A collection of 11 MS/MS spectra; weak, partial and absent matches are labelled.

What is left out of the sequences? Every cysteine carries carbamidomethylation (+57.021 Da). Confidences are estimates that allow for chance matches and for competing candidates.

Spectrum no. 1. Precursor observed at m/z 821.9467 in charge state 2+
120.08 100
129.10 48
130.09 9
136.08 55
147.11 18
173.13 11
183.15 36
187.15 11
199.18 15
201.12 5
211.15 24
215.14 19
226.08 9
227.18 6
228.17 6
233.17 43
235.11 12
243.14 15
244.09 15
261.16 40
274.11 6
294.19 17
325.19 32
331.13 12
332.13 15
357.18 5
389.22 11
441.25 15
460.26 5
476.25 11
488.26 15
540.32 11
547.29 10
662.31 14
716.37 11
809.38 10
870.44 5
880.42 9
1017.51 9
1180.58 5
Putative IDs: unidentified

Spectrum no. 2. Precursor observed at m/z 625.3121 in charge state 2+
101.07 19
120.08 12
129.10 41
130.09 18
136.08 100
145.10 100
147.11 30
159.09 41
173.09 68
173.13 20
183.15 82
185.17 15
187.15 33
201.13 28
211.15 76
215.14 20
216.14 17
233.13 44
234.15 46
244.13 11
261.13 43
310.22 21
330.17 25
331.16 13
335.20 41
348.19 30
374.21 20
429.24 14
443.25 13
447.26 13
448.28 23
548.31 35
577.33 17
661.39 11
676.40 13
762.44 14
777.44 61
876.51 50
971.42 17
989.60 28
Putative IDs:
  TLDTKN[Deamidated]LN[Deamidated]NSK | 55%
  TLDTKN[Deamidated]LNNSK picked at isotope +1 | 15%
  TLDTKNLN[Deamidated]NSK picked at isotope +1 | 15%
  TLDTKN[Deamidated]LNN[Deamidated]SK | 5%
Fragment matches, taking the likeliest candidate: {"147.11": "y1+", "234.15": "y2+", "348.19": "y3+", "215.14": "b2+", "330.17": "b3+", "129.10": "y1-H2O+", "130.09": "y1-NH3+", "216.14": "y2-H2O+", "331.16": "y3-NH3+", "187.15": "a2+"}

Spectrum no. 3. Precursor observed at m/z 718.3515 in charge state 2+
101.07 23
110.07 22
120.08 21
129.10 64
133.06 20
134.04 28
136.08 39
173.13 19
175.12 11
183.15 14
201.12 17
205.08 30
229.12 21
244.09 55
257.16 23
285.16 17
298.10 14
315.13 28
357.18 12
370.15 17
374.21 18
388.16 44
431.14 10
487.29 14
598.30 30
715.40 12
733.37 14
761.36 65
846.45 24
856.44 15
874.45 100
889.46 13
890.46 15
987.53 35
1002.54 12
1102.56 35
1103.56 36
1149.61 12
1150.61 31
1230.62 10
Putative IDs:
  YSHPLYLLN[Deamidated]QAD picked at isotope +1 | 98%
Fragment matches: {"134.04": "y1+", "205.08": "y2+", "388.16": "b3+", "598.30": "b5+", "761.36": "b6+", "874.45": "b7+", "987.53": "b8+", "1102.56": "b9+", "1230.62": "b10+", "315.13": "y3-H2O+", "431.14": "y4-NH3+", "370.15": "b3-H2O+", "856.44": "b7-H2O+", "733.37": "a6+", "846.45": "a7+", "201.12": "internal LN[Deamidated]-CO", "229.12": "internal LN[Deamidated]", "244.09": "internal N[Deamidated]Q", "357.18": "internal LN[Deamidated]Q", "374.21": "internal PLY", "487.29": "internal PLYL", "715.40": "internal PLYLLN[Deamidated]", "101.07": "Imm-Q", "110.07": "Imm-H", "136.08": "Imm-Y", "1103.56": "b9+ M+1"}

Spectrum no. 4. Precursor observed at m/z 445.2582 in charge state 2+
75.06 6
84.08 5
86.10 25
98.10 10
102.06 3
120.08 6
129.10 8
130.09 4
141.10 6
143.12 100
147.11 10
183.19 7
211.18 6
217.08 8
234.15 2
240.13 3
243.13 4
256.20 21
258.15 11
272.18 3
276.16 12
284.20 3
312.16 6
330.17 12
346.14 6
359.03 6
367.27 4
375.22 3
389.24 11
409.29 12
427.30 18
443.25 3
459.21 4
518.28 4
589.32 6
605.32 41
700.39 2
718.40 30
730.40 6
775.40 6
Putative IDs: unknown

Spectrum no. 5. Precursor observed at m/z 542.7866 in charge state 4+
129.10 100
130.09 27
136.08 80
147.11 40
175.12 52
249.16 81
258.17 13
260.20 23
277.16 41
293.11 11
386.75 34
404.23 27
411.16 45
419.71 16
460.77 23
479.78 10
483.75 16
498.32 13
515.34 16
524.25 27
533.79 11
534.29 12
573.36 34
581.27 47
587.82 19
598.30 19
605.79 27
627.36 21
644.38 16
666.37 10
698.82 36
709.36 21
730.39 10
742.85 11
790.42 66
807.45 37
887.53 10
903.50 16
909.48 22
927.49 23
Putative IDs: unassigned

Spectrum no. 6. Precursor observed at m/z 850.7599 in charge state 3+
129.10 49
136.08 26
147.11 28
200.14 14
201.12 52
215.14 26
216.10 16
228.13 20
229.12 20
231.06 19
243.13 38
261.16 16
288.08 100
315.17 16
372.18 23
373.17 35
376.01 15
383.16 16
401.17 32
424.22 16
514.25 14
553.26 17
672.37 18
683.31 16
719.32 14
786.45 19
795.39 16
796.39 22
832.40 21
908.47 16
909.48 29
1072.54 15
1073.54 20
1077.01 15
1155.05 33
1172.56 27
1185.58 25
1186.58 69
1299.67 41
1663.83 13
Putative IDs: no peptide assigned

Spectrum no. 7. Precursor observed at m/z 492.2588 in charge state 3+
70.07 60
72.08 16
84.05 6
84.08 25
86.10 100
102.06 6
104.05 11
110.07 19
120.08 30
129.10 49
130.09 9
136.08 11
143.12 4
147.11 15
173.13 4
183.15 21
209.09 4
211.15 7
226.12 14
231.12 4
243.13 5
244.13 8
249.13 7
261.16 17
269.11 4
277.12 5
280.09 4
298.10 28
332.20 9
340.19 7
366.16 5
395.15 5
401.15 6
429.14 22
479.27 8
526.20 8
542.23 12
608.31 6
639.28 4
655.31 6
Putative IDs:
  CHMILPIEFANK picked at isotope +2 | 99%
Fragment matches: {"147.11": "y1+", "261.16": "y2+", "332.20": "y3+", "479.27": "y4+", "608.31": "y5+", "298.10": "b2+", "429.14": "b3+", "542.23": "b4+", "655.31": "b5+", "129.10": "y1-H2O+", "130.09": "y1-NH3+", "244.13": "y2-NH3+", "280.09": "b2-H2O+", "401.15": "a3+", "183.15": "internal LP-CO", "211.15": "internal LP", "243.13": "internal IE", "249.13": "internal EF-CO", "269.11": "internal HM", "277.12": "internal EF", "340.19": "internal PIE", "70.07": "Imm-P", "84.05": "Imm-E-H2O", "84.08": "Imm-K-NH3", "86.10": "Imm-L/I", "102.06": "Imm-E", "104.05": "Imm-M", "110.07": "Imm-H", "120.08": "Imm-F"}

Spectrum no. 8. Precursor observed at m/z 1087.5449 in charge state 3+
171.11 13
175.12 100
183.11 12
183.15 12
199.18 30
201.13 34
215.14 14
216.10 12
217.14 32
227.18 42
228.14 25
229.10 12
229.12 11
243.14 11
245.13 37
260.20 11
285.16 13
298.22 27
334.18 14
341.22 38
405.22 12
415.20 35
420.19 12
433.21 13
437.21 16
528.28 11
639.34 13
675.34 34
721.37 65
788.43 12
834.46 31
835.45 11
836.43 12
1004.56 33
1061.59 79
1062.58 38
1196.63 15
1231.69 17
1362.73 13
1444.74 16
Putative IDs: unassigned

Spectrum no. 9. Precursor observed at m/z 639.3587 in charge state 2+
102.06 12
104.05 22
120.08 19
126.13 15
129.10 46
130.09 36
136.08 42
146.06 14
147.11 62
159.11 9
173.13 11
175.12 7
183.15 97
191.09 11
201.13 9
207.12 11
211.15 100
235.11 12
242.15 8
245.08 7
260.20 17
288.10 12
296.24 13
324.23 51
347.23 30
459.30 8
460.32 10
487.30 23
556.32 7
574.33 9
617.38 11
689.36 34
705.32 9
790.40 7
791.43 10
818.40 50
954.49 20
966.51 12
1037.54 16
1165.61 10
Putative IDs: no confident match

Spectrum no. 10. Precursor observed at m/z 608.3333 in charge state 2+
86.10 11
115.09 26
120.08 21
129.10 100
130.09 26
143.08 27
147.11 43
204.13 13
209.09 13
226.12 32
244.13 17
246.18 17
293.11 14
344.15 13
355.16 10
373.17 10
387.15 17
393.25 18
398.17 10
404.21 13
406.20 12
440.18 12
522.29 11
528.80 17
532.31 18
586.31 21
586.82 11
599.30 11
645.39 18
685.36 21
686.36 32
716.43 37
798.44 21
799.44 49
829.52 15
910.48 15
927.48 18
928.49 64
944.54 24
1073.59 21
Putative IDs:
  [Acetyl]-VEDLALKAEGK picked at isotope +1 | 90%
Fragment matches: {"147.11": "y1+", "204.13": "y2+", "404.21": "y4+", "532.31": "y5+", "645.39": "y6+", "716.43": "y7+", "829.52": "y8+", "944.54": "y9+", "1073.59": "y10+", "129.10": "y1-H2O+", "130.09": "y1-NH3+", "86.10": "Imm-L/I"}

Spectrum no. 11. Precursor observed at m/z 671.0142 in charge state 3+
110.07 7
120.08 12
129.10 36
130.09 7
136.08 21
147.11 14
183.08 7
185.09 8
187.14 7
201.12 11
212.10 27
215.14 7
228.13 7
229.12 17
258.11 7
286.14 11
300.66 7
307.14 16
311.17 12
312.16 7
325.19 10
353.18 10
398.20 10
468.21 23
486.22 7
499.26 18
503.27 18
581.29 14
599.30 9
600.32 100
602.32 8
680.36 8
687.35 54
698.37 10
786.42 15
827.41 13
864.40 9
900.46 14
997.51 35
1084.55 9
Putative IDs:
  EAGLDLVEVSPNVSPPVCK picked at isotope +1 | 99%
Fragment matches: {"147.11": "y1+", "307.14": "y2+", "503.27": "y4+", "600.32": "y5+", "300.66": "y5++", "687.35": "y6+", "786.42": "y7+", "900.46": "y8+", "997.51": "y9+", "499.26": "y9++", "1084.55": "y10+", "258.11": "b3+", "486.22": "b5+", "599.30": "b6+", "698.37": "b7+", "827.41": "b8+", "129.10": "y1-H2O+", "130.09": "y1-NH3+", "183.08": "b2-H2O+", "353.18": "b4-H2O+", "468.21": "b5-H2O+", "581.29": "b6-H2O+", "680.36": "b7-H2O+", "185.09": "internal SP", "201.12": "internal LD-CO", "212.10": "internal PN", "229.12": "internal LD", "286.14": "internal GLD", "311.17": "internal PNV", "398.20": "internal VSPN"}

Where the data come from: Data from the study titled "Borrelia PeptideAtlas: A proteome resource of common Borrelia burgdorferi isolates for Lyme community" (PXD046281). The sample was sourced from Borreliella burgdorferi. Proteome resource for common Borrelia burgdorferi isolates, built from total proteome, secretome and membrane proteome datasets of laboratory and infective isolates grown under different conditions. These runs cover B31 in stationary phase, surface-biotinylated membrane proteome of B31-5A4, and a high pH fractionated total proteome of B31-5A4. Cultured spirochetes; membrane proteins enriched by surface biotinylation, total proteome fractionated by high pH reversed-phase chromatography; tryptic digests analysed by LC-MS/MS (Q Exactive and other instruments).